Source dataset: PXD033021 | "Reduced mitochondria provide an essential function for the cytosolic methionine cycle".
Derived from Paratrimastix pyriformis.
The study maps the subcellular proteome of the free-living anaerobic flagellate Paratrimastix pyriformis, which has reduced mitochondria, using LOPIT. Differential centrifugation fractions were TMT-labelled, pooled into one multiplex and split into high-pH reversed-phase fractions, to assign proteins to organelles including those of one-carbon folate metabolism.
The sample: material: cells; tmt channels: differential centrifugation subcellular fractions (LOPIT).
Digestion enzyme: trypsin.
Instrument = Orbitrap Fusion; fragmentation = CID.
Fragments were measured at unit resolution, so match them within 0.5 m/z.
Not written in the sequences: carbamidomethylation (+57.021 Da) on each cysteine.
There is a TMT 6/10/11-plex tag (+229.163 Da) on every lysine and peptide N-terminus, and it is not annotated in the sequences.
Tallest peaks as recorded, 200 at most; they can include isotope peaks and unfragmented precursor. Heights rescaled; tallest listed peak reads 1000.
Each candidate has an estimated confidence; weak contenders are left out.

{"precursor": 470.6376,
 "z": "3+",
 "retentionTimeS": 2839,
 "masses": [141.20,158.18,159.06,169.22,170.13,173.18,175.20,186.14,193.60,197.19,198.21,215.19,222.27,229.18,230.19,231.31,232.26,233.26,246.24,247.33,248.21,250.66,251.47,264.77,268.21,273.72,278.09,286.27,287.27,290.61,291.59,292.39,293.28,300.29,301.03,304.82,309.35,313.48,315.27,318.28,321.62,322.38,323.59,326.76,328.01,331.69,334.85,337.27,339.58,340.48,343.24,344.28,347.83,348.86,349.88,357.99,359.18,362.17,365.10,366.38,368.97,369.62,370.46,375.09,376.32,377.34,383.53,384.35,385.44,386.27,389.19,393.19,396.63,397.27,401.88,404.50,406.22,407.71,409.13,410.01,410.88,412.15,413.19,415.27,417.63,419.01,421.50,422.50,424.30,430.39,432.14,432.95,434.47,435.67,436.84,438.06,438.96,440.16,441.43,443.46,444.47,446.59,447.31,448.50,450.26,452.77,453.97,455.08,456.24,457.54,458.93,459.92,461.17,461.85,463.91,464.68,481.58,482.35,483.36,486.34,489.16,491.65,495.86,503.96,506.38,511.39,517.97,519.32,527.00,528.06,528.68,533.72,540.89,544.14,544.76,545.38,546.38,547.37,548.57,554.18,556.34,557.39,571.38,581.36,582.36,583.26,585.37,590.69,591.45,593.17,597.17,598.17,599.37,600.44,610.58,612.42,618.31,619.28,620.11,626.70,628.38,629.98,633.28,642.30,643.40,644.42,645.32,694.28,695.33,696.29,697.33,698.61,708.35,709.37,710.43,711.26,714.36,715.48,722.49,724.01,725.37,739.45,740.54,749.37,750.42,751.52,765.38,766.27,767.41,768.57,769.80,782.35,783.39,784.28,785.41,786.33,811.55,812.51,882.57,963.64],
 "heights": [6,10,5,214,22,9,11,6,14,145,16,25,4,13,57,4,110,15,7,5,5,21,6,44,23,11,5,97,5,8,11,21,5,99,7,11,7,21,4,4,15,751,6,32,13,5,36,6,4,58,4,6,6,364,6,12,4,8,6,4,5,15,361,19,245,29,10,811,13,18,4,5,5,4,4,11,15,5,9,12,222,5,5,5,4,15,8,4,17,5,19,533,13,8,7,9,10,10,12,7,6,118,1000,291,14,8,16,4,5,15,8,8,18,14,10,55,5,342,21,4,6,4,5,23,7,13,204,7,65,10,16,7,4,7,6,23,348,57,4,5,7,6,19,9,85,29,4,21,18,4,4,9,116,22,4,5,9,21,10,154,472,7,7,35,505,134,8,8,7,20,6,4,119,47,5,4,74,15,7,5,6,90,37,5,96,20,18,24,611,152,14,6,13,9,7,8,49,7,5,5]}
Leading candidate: RAAAPAPVAK
Posterior probability: 99%
Mods: only the fixed ones
Chemical formula: C58[13C]8H114N16[15N]2O15
Calculated mass: 1408.8920 Da
Mass error: -0.7 ppm
Intensity explained: 64%
Protein match: 40S ribosomal protein S6 (PAPYR_10162, A0ABQ8UC79)
Organism: Paratrimastix pyriformis
Neutral mass: 1408.891 Da
Order not fixed by the main ion series: R1-A4
Interpreted peaks:
y(1): 376.32
y(2): 447.31
y(3): 546.38
y(4): 643.40
y(4) 2+: 322.38
y(5): 714.36
y(6): 811.55
b(4): 599.37
b(4) 2+: 300.29
b(5): 696.29
b(5) 2+: 348.86
b(6): 767.41
b(6) 2+: 384.35
b(7) 2+: 432.95
b(8) 2+: 482.35
b(9) 2+: 517.97
b(4)-NH3: 582.36
b(6)-NH3: 750.42
y(1) isotope: 377.34
y(2) isotope: 448.50
y(3) isotope: 547.37
b(4)-NH3 isotope: 583.26
b(4) isotope: 600.44
y(4) isotope: 644.42
b(5) isotope: 697.33
y(5) isotope: 715.48
b(6)-NH3 isotope: 751.52
b(6) isotope: 768.57
y(6) isotope: 812.51